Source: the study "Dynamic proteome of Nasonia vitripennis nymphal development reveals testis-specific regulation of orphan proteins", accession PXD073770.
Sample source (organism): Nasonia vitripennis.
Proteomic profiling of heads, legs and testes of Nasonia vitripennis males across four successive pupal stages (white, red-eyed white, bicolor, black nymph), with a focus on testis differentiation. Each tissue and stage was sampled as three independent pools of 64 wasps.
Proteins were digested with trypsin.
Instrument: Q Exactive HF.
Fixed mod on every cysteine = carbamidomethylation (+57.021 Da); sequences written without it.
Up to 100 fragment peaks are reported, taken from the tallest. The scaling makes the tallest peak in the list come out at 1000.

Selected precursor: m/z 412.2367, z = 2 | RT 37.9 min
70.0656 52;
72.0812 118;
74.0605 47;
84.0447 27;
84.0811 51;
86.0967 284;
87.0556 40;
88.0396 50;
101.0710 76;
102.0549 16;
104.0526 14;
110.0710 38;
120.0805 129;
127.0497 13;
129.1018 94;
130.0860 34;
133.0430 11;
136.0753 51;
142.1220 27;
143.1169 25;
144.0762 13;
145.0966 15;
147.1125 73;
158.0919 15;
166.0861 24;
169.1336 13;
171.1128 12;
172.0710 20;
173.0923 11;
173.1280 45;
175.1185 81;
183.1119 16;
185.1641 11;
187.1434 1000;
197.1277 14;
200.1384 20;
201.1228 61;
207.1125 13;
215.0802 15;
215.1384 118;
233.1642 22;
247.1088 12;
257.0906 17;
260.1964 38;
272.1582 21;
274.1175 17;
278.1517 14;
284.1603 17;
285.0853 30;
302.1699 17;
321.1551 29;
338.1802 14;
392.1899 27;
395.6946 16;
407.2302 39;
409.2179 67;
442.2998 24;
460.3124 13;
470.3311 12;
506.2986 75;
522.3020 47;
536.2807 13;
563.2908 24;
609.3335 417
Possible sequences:
#1 TISIAYR, high
Formula: C37H62N10O11; Theoretical neutral mass: 822.4600 Da; Bond coverage: 5 of 6; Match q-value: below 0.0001; Neutral mass: 822.459 Da; Order not shown by the fragments: T1-I2
Annotated peaks: y1 (175.12); y2 (338.18); y3 (409.22); y4 (522.30); y5 (609.33); b2 (215.14); b3 (302.17); y1-NH3 (158.09); y2-NH3 (321.16); y3-NH3 (392.19); b2-H2O (197.13); b3-H2O (284.16); a1 (74.06); a2 (187.14); int(IS-CO) (173.13); int(IS-H2O) (183.11); int(IS) (201.12); int(SIA) (272.16); L/I immonium (86.10); Y immonium (136.08)